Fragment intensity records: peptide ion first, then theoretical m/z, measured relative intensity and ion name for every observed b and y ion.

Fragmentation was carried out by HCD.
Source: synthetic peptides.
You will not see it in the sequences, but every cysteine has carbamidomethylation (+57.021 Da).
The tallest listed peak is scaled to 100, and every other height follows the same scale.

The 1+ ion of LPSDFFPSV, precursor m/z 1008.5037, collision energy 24
205.118 1 y2
211.144 1 b2
298.176 1 b3
302.171 14 y3
413.203 4 b4
449.239 12 y4
560.271 13 b5
596.308 1 y5
707.340 100 b6
711.335 1 y6
798.367 1 y7
804.393 4 b7
891.425 5 b8
895.420 4 y8

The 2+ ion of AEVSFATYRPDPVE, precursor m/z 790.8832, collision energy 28
148.060 8 y1
201.087 100 b2
247.129 3 y2
300.155 33 b3
344.182 27 y3
387.187 20 b4
459.209 2 y4
524.259 1 y9²⁺
534.256 7 b5
556.261 21 y5
597.793 2 y10²⁺
605.293 7 b6
619.296 1 b11²⁺
641.309 2 y11²⁺
667.822 4 b12²⁺
690.843 2 y12²⁺
706.341 3 b7
712.362 25 y6
717.357 2 b13²⁺
755.365 1 y13²⁺
875.426 38 y7
976.473 69 y8
1025.505 25 b9
1047.510 83 y9
1194.579 35 y10
1237.585 14 b11
1281.611 58 y11
1334.638 1 b12
1380.679 11 y12
1433.706 1 b13

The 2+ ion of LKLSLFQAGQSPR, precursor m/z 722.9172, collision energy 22
175.119 4 y1
242.186 77 b2
272.172 24 y2
355.270 33 b3
359.204 36 y3
442.302 20 b4
487.262 11 y4
502.270 4 y9²⁺
544.284 51 y5
555.386 55 b5
602.328 20 y11²⁺
615.321 50 y6
666.375 39 y12²⁺
702.455 34 b6
743.379 61 y7
830.513 31 b7
890.448 100 y8
901.551 30 b8
958.572 9 b9
1003.532 28 y9
1086.631 24 b10
1090.564 75 y10
1173.663 16 b11
1203.648 94 y11

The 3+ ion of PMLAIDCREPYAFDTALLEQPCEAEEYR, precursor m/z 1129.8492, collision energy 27
175.119 6 y1
229.101 16 b2
338.182 10 y2
342.185 15 b3
413.222 19 b4
467.225 6 y3
479.236 1 b8²⁺
526.306 7 b5
527.219 20 y8²⁺
591.248 2 y9²⁺
592.284 2 b10²⁺
596.267 6 y4
641.333 8 b6
667.305 9 y5
673.815 4 b11²⁺
709.334 10 b12²⁺
768.854 3 y12²⁺
782.868 4 b13²⁺
796.347 5 y6
804.372 2 y13²⁺
840.381 13 b14²⁺
890.905 15 b15²⁺
912.409 6 y15²⁺
926.424 28 b16²⁺
956.378 4 y7
982.966 17 b17²⁺
1039.508 6 b18²⁺
1053.431 100 y8
1086.507 11 b9
1104.029 6 b19²⁺
1168.058 5 b20²⁺
1181.489 27 y9
1310.532 41 y10
1346.623 4 b11
1417.660 6 b12
1423.616 24 y11
1536.700 8 y12
1564.729 3 b13
1607.737 3 y13
1708.785 2 y14

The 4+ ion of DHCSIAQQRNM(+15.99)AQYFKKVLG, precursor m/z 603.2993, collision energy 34
189.123 23 y2
253.093 100 b2
288.192 2 y3
342.642 4 b6²⁺
346.229 5 y6²⁺
404.184 3 b10³⁺
406.671 2 b7²⁺
413.124 20 b3
416.287 11 y4
427.760 4 y7²⁺
453.196 11 b11³⁺
500.156 16 b4
527.308 1 y9²⁺
544.382 11 y5
548.751 7 b9²⁺
576.307 8 y14³⁺
605.773 23 b10²⁺
613.240 12 b5
679.290 13 b11²⁺
684.277 9 b6
691.450 6 y6
708.335 6 b17³⁺
714.809 9 b12²⁺
720.035 4 y18³⁺
741.358 3 b18³⁺
778.838 9 b13²⁺
799.927 5 y13²⁺
854.513 6 y7
899.475 3 y15²⁺

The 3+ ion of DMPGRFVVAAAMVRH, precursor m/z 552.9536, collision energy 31
156.077 20 y1
206.127 1 y3²⁺
247.075 10 b2
271.647 4 y4²⁺
307.166 9 y5²⁺
312.178 4 y2
342.684 10 y6²⁺
352.663 1 b6²⁺
378.203 9 y7²⁺
402.197 4 b7²⁺
411.246 15 y3
427.737 2 y8²⁺
451.731 5 b8²⁺
477.271 1 y9²⁺
487.250 7 b9²⁺
522.768 3 b10²⁺
542.287 24 y4
557.250 1 b5
613.324 28 y5
628.856 5 y11²⁺
657.367 8 y12²⁺
684.361 25 y6
704.318 3 b6
705.893 100 y13²⁺
751.392 4 b14²⁺
755.398 21 y7
771.413 1 y14²⁺
803.387 12 b7
854.466 4 y8
902.455 8 b8
973.492 6 b9
1044.530 2 b10
1100.603 1 y10
1115.567 2 b11

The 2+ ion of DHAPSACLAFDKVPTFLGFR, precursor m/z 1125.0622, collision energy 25
175.119 11 y1
253.093 11 b2
324.130 21 b3
837.462 40 y7
852.367 11 b8
923.404 10 b9
936.530 13 y8
963.501 100 y17²⁺
999.019 63 y18²⁺
1064.625 16 y9
1067.549 75 y19²⁺
1179.652 9 y10
1185.499 14 b11
1326.720 13 y11
1397.758 12 y12
1412.663 13 b13
1670.872 12 y14
1925.994 14 y17